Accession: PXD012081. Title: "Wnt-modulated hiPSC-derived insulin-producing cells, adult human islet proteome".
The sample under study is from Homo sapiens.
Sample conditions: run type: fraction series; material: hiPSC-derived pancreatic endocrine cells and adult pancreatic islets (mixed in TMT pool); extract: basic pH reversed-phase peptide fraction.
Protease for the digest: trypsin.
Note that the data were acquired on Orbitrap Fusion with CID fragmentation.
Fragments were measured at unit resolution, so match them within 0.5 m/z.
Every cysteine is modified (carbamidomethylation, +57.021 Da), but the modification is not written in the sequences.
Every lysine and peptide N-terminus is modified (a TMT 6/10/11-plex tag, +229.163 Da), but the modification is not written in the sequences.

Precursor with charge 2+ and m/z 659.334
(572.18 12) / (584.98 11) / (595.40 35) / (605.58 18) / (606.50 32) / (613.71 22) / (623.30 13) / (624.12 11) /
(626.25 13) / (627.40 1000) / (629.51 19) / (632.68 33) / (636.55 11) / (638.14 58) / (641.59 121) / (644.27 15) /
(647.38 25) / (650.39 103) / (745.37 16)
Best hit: AVCGQPGM(+15.99)PR [tentative, 60%]
Neutral mass: 1316.653 Da
Fragment matches:
mz,ion
650.39,prec-H2O++